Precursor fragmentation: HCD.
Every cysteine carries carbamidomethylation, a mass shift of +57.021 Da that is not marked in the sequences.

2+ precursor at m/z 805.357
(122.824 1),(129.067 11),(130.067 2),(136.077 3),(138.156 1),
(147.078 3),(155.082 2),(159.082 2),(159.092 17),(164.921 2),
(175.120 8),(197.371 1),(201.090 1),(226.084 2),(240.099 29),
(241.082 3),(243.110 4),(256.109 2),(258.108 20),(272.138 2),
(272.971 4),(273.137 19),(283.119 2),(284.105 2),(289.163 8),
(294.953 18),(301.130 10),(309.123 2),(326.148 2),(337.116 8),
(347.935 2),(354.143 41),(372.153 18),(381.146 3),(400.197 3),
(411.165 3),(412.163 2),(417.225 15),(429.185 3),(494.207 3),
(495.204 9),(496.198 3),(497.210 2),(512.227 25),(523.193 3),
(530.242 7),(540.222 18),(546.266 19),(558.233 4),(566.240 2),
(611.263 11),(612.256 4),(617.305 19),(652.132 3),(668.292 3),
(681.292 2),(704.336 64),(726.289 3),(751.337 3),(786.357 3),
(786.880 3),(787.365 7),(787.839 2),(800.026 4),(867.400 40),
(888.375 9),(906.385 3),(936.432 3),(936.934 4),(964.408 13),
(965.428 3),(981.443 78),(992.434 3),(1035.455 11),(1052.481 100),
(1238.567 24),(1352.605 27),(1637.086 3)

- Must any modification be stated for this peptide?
  Modifications to report: none.

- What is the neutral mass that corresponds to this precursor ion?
  A neutral mass of 1608.699 Da follows from (m/z − 1.00728) × 2.

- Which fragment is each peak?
  - y9+, 1052.481
- y8+, 981.443
- y6+, 704.336
- b3-H2O+, 354.143
- y7+, 867.400
- b2-H2O+, 240.099
- y11+, 1352.605
- y10+, 1238.567
- b2+, 258.108
- y4+, 546.266
- y5+, 617.305
- internal NW-CO, 273.137
- b4-H2O+, 540.222
- b3+, 372.153
- immonium W, 159.092
- y3+, 417.225
- y8-NH3+, 964.408
- b5-H2O+, 611.263
- y9-NH3+, 1035.455
- internal NW, 301.130
- b7-H2O+, 888.375
- y2+, 289.163
- y1+, 175.120
- a4+, 530.242
- b4+, 558.233
- internal QN, 243.110
- immonium Y, 136.077
- b2-NH3+, 241.082
- y11-NH3++, 668.292
- b7+, 906.385
- b6-NH3+, 726.289
- y3-NH3+, 400.197
- y2-NH3+, 272.138
- internal AE, 201.090

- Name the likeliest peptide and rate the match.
  EQNWANYSAEQNR (almost certain, 99%)

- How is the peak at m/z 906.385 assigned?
  The signal at m/z 906.385 corresponds to b7+, namely the first 7 residues (EQNWANY), charge 1+.

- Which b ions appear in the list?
  b2, b3, b4 and b7.

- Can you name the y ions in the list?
  y1, y2, y3, y4, y5, y6, y7, y8, y9, y10 and y11.